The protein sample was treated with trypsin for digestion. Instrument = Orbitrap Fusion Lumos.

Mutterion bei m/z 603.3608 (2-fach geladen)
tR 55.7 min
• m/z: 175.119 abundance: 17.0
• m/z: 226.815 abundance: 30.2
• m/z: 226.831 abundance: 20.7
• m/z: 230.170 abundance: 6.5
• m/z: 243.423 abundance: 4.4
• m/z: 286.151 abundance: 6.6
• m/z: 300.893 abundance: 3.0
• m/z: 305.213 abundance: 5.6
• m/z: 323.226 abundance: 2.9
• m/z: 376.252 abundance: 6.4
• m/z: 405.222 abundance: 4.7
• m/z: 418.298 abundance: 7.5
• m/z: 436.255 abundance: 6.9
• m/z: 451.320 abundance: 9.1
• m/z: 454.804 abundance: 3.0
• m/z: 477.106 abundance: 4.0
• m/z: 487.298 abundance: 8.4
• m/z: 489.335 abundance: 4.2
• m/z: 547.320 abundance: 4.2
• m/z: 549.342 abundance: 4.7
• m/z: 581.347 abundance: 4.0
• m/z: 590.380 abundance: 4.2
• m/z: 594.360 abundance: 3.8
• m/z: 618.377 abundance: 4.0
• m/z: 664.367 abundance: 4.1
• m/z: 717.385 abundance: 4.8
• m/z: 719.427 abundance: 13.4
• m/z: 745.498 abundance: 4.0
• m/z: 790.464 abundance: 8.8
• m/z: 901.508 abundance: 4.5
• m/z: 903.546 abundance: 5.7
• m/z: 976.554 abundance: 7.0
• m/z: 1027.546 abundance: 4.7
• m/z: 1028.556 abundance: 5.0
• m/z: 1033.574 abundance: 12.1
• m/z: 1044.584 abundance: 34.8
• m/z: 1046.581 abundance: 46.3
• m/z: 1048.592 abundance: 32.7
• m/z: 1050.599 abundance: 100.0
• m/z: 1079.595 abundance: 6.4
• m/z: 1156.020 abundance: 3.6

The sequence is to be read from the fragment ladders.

The precursor at m/z 603.3608, charge 2+, has a neutral mass of 1204.707 Da.

In the y series, reading runs from the C-terminus and begins at water plus a proton (19.018):
y1 175.119: +156.101 = R
y? 487.298: +312.179 = residues not identified by this step
y? 717.385: +230.087 = a gap that may be E + T (this step gives no order)
MH+ exceeds the last y ion by 488.33, corresponding to a gap that may be A + L/I, after taking off the terminal +304.21 (this step gives no order)

Here is the b series, read from the N-terminus and starting from a proton (1.007):
b1 376.252: +375.245 = A with the terminal +304.21
b2 489.335: +113.083 = L/I
b3 590.380: +101.045 = T
b4 719.427: +129.047 = E
b5 790.464: +71.037 = A
b6 903.546: +113.082 = L/I
Going from the last b ion to the whole peptide (MH+ minus water): 284.16 = a gap that may be Q + R (this step gives no order)

Given the precursor mass, the b ion at 903.546 and the y ion at 175.119 break bonds that are 128.06 apart: a gap that may be Q, or A + G (this step gives no order)

Combined: [+304.2071]-ALTEAL[128.06]R. These steps give only the mass of each gap. L = Leu or Ile.

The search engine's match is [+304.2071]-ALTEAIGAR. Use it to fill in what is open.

128.06 Da is GA, whose residues add up to 128.059.
Peptide mass: 1204.710 Da (calculated).

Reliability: firm, 99%
What each peak is: 175.119: y1 | 719.427: b4 | 790.464: b5 | 487.298: y5 | 286.151: y3-NH3 | 376.252: b1 | 903.546: b6 | 305.213: tag ion | 717.385: y7 | 590.380: b3 | 489.335: b2 | 594.360: p-H2O++